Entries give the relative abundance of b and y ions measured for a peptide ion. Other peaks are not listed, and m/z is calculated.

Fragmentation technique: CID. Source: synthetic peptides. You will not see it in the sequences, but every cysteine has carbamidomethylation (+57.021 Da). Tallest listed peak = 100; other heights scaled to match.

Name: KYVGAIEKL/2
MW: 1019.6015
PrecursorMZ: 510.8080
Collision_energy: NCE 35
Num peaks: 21
224.631 1 b4++
260.150 16 b5++
260.197 16 y2
292.166 9 b2
316.692 1 b6++
365.229 1 y7++
381.213 1 b7++
389.239 8 y3
391.234 13 b3
445.261 7 b8++
446.761 1 y8++
448.255 2 b4
502.324 100 y4
519.293 9 b5
573.361 3 y5
630.382 27 y6
632.377 24 b6
729.451 49 y7
761.419 55 b7
889.514 13 b8
892.514 65 y8

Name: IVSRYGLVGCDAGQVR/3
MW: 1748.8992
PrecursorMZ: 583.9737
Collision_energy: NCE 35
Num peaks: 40
175.119 5 y1
213.160 13 b2
230.137 2 y4++
274.187 12 y2
300.192 6 b3
310.182 2 b5++
323.169 3 y6++
338.692 3 b6++
395.235 16 b7++
402.246 9 y3
403.185 20 y7++
431.695 53 y8++
444.769 16 b8++
456.293 12 b4
459.267 50 y4
473.279 18 b9++
481.230 39 y9++
530.305 50 y5
537.772 9 y10++
553.295 44 b10++
566.282 100 y11++
610.808 14 b11++
619.356 8 b5
645.331 46 y6
646.327 55 b12++
647.814 33 y12++
674.838 7 b13++
676.378 17 b6
725.865 8 y13++
738.867 13 b14++
769.381 36 y14++
789.462 53 b7
805.362 16 y7
818.915 3 y15++
862.384 38 y8
888.530 30 b8
945.552 8 b9
961.452 3 y9
1074.536 1 y10
1294.621 1 y12

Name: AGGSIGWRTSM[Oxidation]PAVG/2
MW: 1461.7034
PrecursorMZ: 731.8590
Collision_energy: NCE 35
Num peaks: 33
246.145 1 y3
273.119 1 b4
343.198 16 y4
386.203 1 b5
393.206 1 b8++
417.711 1 y8++
443.225 1 b6
487.246 1 b10++
490.233 2 y5
510.750 1 y9++
539.261 1 y10++
560.764 2 b11++
577.265 1 y6
595.803 1 y11++
609.290 1 b12++
629.304 3 b7
639.319 2 y12++
644.809 33 b13++
667.830 1 y13++
678.313 2 y7
694.343 100 b14++
696.340 3 y14++
785.405 3 b8
834.414 4 y8
886.453 2 b9
973.485 4 b10
1020.493 2 y9
1077.515 6 y10
1120.520 43 b11
1190.599 1 y11
1217.573 1 b12
1277.631 1 y12
1288.610 1 b13

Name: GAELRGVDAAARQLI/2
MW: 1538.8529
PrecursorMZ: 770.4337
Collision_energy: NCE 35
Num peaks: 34
245.186 1 y2
258.108 1 b3
342.195 1 b7++
371.193 1 b4
373.245 1 y3
429.246 1 y8++
435.227 1 b9++
470.746 1 b10++
506.265 1 b11++
507.291 2 y10++
527.294 7 b5
529.346 3 y4
584.315 17 b6
585.341 10 y11++
600.383 3 y5
641.883 71 y12++
648.344 8 b13++
671.420 5 y6
683.383 5 b7
704.886 17 b14++
706.404 2 y13++
741.923 1 y14++
742.457 100 y7
798.410 97 b8
857.484 8 y8
869.448 4 b9
940.485 7 b10
956.552 2 y9
1011.522 7 b11
1013.574 21 y10
1167.623 1 b12
1169.675 1 y11
1282.759 1 y12
1295.682 1 b13

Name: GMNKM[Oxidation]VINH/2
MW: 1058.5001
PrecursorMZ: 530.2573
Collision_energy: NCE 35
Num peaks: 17
156.077 73 y1
189.069 7 b2
216.107 27 b4++
270.120 67 y2
383.204 54 y3
395.701 3 b7++
431.207 27 b4
436.226 69 y7++
452.723 34 b8++
482.272 37 y4
578.242 55 b5
629.308 52 y5
677.311 39 b6
757.403 23 y6
790.395 88 b7
871.445 20 y7
904.438 100 b8

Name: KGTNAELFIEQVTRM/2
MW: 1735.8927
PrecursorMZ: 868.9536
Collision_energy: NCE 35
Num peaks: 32
287.171 2 b3
306.159 3 y2
401.214 4 b4
407.207 12 y3
431.227 3 b8++
472.251 10 b5
506.276 16 y4
512.268 6 y8++
552.290 5 b10++
601.294 13 b6
616.320 6 b11++
633.332 6 y10++
634.334 50 y5
714.378 24 b7
716.378 8 b13++
763.377 66 y6
776.395 20 y13++
794.428 93 b14++
861.446 15 b8
876.461 45 y7
974.531 22 b9
1023.529 100 y8
1103.573 34 b10
1136.613 80 y9
1231.632 9 b11
1265.656 57 y10
1330.700 13 b12
1336.693 18 y11
1431.748 6 b13
1450.736 17 y12
1551.784 9 y13
1608.805 32 y14

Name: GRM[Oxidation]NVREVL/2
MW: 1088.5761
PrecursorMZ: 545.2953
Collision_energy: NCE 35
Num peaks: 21
214.130 18 b2
231.170 8 y2
238.108 1 b4++
258.661 1 y4++
308.195 1 y5++
360.213 2 y3
361.165 7 b3
365.216 1 y6++
365.693 39 b6++
430.214 97 b7++
438.734 2 y7++
475.208 11 b4
479.748 100 b8++
516.314 26 y4
574.277 10 b5
615.382 15 y5
729.425 17 y6
730.378 12 b6
859.420 14 b7
876.461 24 y7
958.489 1 b8

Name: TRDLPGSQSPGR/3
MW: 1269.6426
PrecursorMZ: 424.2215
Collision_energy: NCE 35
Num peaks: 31
165.100 9 y3++
175.119 1 y1
208.616 10 y4++
232.140 5 y2
258.156 1 b2
272.646 20 y5++
292.164 11 b5++
316.162 15 y6++
320.674 7 b6++
329.193 90 y3
364.190 85 b7++
373.183 7 b3
393.199 29 y8++
416.225 100 y4
428.220 1 b8++
449.741 2 y9++
471.736 65 b9++
486.267 47 b4
507.254 2 y10++
520.262 2 b10++
544.284 43 y5
548.773 1 b11++
583.320 1 b5
585.305 2 y11++
631.316 2 y6
640.341 21 b6
688.337 5 y7
727.373 19 b7
785.390 1 y8
855.432 5 b8
942.464 2 b9

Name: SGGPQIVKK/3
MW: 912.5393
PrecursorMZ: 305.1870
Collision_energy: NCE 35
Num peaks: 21
138.108 1 y2++
145.061 14 b2
147.113 6 y1
187.642 1 y3++
202.082 3 b3
244.184 2 y4++
275.208 2 y2
299.135 51 b4
308.213 1 y5++
356.739 22 y6++
374.276 8 y3
384.224 1 b8++
385.250 100 y7++
413.761 94 y8++
427.194 5 b5
487.360 4 y4
540.278 1 b6
615.419 1 y5
639.346 1 b7
712.472 1 y6
767.441 1 b8

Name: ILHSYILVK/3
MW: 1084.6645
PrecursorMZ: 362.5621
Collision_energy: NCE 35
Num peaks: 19
147.113 43 y1
180.136 10 y3++
182.621 1 b3++
226.137 4 b4++
227.175 13 b2
236.678 14 y4++
246.181 23 y2
307.668 5 b5++
318.210 20 y5++
359.265 2 y3
430.255 30 y7++
451.266 5 b4
472.349 36 y4
486.797 100 y8++
614.330 25 b5
635.413 2 y5
722.445 3 y6
727.414 11 b6
840.498 2 b7

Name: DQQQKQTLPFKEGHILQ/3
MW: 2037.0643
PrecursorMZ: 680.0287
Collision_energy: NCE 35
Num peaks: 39
244.093 8 b2
260.160 9 y2
284.166 2 y5++
314.656 2 b5++
348.687 3 y6++
372.151 5 b3
373.245 6 y3
429.209 13 b7++
485.751 21 b8++
486.269 21 y8++
500.210 6 b4
510.303 5 y4
534.795 32 y9++
567.325 5 y5
591.338 9 y10++
628.305 10 b5
641.861 52 y11++
671.859 46 b11++
696.367 7 y6
736.381 9 b12++
756.363 11 b6
764.891 11 b13++
824.462 31 y7
833.421 82 b14++
833.967 82 y14++
857.411 22 b7
889.963 81 b15++
897.997 22 y15++
946.505 100 b16++
962.026 4 y16++
970.495 29 b8
971.531 19 y8
1067.548 1 b9
1068.584 41 y9
1181.668 1 y10
1214.616 1 b10
1282.715 1 y11
1342.711 1 b11
1410.774 1 y12

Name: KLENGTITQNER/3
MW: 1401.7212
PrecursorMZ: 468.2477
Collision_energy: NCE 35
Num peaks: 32
175.119 12 y1
186.118 1 b3++
242.186 6 b2
243.140 5 b4++
271.650 2 b5++
273.635 13 y4++
304.162 12 y2
322.174 14 b6++
324.159 100 y5++
378.716 29 b7++
380.701 47 y6++
418.204 61 y3
429.240 73 b8++
431.225 13 y7++
459.736 92 y8++
485.272 5 b4
493.269 12 b9++
516.757 2 y9++
542.293 8 b5
546.263 55 y4
550.291 12 b10++
581.278 9 y10++
614.812 10 b11++
637.820 11 y11++
643.341 37 b6
647.311 96 y5
756.425 39 b7
760.395 11 y6
857.473 4 b8
861.442 1 y7
918.464 1 y8
985.531 1 b9

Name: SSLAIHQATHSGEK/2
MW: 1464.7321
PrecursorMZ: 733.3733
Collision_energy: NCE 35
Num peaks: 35
276.155 1 y2
288.155 6 b3
333.177 6 y3
359.193 19 b4
365.180 1 y7++
369.201 1 b7++
420.209 17 y4
429.209 2 y8++
455.243 1 b9++
472.277 8 b5
497.739 20 y9++
523.773 2 b10++
554.281 14 y10++
557.268 15 y5
567.289 5 b11++
589.799 20 y11++
595.799 2 b12++
609.336 20 b6
646.341 25 y12++
658.315 18 y6
660.321 41 b13++
689.857 3 y13++
729.353 1 y7
737.394 2 b7
808.431 13 b8
857.411 35 y8
909.479 10 b9
994.470 100 y9
1046.538 11 b10
1107.554 17 y10
1133.570 9 b11
1178.591 8 y11
1190.591 3 b12
1291.675 1 y12
1319.634 7 b13